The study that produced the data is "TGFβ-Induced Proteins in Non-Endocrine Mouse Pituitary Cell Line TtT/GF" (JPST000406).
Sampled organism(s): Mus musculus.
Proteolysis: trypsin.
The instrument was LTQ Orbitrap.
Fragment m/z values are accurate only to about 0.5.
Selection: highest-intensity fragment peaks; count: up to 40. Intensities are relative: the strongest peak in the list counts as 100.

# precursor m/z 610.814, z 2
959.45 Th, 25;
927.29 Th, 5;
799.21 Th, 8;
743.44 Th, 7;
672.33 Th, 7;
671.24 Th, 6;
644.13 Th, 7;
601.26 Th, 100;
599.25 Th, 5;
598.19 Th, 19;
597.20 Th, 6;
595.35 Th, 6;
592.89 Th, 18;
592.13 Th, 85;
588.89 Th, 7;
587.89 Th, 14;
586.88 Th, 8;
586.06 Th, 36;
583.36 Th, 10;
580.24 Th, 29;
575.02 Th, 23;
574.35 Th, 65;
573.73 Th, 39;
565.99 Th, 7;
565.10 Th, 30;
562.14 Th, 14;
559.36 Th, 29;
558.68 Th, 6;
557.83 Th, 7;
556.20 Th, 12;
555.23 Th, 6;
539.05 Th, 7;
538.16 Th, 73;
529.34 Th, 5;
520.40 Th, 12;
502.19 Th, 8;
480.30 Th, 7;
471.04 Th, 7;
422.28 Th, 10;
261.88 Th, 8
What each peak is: 422.28 -> y3, 559.36 -> y4, 672.33 -> y5, 743.44 -> y6, 959.45 -> y8, 480.30 -> y8²⁺, 261.88 -> b2, 799.21 -> b7, 927.29 -> b8, 644.13 -> b6-H2O
Likeliest peptide: TC[Carbamidomethyl]SEAIHQLR[Label:13C(6)]
Assignment confidence: 0.90
Close rivals: none found
PTMs: carbamidomethylation on C2 and a heavy SILAC label on R10
Calculated monoisotopic mass: 1219.6075 Da
Explained intensity: 14%
Cleavages seen: 6 of 9
From protein: Syntaxin-18 (Stx18, Q8VDS8)
Protein positions: 106-115
Species: Mus musculus
Neutral mass: 1219.613 Da
Order not fixed by the main ion series: T1-C2, S3-E4, L9-R10